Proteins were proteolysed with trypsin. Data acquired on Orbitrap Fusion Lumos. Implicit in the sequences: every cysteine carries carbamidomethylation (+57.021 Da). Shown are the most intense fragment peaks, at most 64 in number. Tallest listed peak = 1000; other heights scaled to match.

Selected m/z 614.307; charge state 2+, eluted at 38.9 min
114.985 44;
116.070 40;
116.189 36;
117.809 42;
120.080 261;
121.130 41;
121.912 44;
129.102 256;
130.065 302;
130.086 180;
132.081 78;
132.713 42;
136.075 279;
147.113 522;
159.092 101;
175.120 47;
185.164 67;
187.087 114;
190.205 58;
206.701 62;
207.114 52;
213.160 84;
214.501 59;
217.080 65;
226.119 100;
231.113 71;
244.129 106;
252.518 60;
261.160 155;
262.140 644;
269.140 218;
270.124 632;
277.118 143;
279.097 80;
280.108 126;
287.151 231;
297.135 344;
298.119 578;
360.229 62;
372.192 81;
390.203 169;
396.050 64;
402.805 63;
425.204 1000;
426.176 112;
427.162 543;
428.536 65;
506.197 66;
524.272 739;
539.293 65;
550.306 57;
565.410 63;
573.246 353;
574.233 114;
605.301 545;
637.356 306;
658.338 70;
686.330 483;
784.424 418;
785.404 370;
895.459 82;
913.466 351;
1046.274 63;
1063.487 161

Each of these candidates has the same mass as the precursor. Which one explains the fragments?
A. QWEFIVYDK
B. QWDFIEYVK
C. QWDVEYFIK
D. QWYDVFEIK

A

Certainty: secure
Fragment ions: 120.080: F immonium, 129.102: y1-H2O, 130.086: y1-NH3, 136.075: Y immonium, 147.113: y1, 159.092: W immonium, 185.164: int IV-CO, 213.160: int IV, 244.129: y2-H2O, 261.160: int FI, 262.140: y2, 277.118: int EF, 279.097: int YD, 287.151: a2, 297.135: b2-H2O, 298.119: b2-NH3, 360.229: int FIV, 372.192: int EFI-H2O, 390.203: int EFI, 425.204: y3, 426.176: b3-H2O, 427.162: b3-NH3, 524.272: y4, 573.246: b4-H2O, 574.233: b4-NH3, 605.301: precursor-H2O 2+, 637.356: y5, 686.330: b5-H2O, 784.424: y6, 785.404: b6-H2O, 895.459: y7-H2O, 913.466: y7, 1063.487: b8-H2O